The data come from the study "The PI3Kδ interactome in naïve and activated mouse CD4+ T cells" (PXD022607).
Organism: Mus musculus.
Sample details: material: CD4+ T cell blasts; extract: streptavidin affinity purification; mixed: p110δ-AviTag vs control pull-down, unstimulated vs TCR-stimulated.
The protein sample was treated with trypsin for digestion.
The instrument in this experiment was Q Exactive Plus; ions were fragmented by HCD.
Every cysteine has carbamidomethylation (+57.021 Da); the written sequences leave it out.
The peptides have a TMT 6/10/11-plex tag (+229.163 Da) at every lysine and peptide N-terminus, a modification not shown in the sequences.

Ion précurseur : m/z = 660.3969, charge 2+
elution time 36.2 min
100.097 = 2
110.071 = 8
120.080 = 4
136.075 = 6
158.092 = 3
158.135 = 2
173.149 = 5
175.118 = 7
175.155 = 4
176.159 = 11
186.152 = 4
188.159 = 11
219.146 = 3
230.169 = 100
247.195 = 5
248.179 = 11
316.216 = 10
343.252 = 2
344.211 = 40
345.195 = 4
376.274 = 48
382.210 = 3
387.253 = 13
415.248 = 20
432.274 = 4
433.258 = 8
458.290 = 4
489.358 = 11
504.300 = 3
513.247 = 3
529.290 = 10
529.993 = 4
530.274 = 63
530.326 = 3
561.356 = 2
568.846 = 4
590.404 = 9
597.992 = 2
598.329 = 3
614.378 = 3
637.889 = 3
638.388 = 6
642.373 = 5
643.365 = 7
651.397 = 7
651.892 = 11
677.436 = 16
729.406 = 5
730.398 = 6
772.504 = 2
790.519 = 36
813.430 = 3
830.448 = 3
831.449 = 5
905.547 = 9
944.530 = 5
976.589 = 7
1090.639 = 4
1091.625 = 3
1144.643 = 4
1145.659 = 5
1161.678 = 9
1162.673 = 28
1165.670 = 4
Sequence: NAN[+0.9840]LSTIK (99%)
Mods: deamidation on N3; Formula: C52[13C]8H104N12[15N]2O18; Monoisotopic mass: 1318.7862 Da; Matched intensity: 61%; Observed mass: 1318.779 Da
Ion assignments: 376.274 y_1 +K | 489.358 y_2 +I | 590.404 y_3 +T | 677.436 y_4 +S | 790.519 y_5 +L | 905.547 y_6 +N[+0.9840] | 976.589 y_7 +A | 344.211 b_1 +N | 415.248 b_2 +A | 530.274 b_3 +N[+0.9840] | 772.504 y_5-H2O | 513.247 b_3-NH3 | 813.430 b_6-H2O | 316.216 a_1 | 387.253 a_2 | 651.397 prec-H2O²⁺ | 230.169 cleaved tag